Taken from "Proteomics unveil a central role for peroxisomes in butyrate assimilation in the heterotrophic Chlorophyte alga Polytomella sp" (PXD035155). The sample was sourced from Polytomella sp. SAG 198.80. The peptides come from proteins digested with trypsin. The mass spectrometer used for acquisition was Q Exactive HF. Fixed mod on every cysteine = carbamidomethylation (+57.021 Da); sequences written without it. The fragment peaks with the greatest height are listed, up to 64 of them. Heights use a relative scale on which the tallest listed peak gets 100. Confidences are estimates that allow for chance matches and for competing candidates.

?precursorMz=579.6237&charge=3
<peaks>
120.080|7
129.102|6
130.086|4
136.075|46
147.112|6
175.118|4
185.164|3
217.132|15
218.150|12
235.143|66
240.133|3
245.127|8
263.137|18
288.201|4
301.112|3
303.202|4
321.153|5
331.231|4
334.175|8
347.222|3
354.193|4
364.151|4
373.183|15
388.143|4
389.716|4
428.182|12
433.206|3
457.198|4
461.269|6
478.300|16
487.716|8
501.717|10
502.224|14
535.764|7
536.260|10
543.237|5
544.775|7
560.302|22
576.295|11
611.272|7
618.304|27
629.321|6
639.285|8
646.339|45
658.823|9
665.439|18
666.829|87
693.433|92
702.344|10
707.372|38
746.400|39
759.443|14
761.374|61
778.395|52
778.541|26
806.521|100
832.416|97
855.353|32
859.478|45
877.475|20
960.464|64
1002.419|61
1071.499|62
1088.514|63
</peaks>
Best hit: YVAAPFQEHTDFLAK
Reliability: 0.99
Modifications: none
Formula: C82H117N19O23
Error: -4.4 ppm
Matched intensity: 40%
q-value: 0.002
Protein: Small ribosomal subunit protein uS5 (PPAR00522_LOCUS13820, A0A7S0V6W1)
Residues: 240-254
Neutral mass: 1735.849 Da
Annotation:
y11++	666.829
a2	235.143
y8	960.464
y9-NH3	1071.499
y14-H2O++	778.395
imm(Y)	136.075
y10++	618.304
b2	263.137
y4	478.300
int(PFQ)	373.183
int(PFQE)	502.224
y2	218.150
y5-NH3	576.295
y12++	702.344
y9-NH3++	536.260
int(PFQEH)	639.285
b3	334.175
b2-H2O	245.127
y9++	544.775
y9-H2O++	535.764
imm(F)	120.080
y4-NH3	461.269
y1	147.112
y1-H2O	129.102
y3	331.231
y1-NH3	130.086
int(TDF)	364.151
int(AAP)	240.133